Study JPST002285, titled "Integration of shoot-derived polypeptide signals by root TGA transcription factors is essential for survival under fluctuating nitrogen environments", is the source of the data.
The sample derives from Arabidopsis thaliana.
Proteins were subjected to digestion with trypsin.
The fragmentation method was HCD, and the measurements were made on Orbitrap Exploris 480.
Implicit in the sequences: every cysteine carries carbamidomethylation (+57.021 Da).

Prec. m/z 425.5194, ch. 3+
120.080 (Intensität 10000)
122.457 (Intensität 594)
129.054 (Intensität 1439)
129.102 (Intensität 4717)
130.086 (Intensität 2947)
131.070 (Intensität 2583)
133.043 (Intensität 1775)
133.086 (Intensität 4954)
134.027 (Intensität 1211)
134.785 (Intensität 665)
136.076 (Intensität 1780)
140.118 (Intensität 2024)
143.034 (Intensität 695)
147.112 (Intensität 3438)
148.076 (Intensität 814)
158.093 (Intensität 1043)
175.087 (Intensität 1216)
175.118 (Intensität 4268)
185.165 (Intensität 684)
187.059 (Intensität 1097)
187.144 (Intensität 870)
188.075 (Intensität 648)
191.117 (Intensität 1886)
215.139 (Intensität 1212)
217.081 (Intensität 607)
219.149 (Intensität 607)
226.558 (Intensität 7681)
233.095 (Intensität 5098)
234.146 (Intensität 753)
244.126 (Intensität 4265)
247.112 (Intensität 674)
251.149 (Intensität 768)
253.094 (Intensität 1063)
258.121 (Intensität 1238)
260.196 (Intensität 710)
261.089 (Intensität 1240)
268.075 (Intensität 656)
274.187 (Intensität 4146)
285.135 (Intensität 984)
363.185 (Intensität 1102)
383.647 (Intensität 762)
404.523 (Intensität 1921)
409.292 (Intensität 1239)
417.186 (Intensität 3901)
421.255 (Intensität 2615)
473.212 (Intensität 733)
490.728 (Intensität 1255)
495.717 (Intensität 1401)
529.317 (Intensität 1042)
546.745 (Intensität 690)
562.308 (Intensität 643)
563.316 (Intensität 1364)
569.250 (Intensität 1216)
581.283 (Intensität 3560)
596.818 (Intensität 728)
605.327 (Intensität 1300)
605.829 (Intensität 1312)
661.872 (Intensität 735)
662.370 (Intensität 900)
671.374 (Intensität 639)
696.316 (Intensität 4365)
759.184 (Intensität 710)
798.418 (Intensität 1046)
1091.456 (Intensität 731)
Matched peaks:
- 175.118: y1 +R
- 274.187: y2 +V
- 421.255: y3 +F
- 581.283: y4 +C
- 696.316: y5 +D
- 417.186: y6++ +H
- 490.728: y7++ +F
- 158.093: y1-NH3
- 120.080: imm F
- 133.043: imm C(cam)
ID: M(ox)FFHDCFVR
P(correct): 0.99
Molecular formula: C58H79N15O14S2
Calculated monoisotopic mass: 1273.5372 Da
Error: -0.7 ppm
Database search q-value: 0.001
Precursor neutral mass: 1273.536 Da
Stretches of unproven order: M1-F2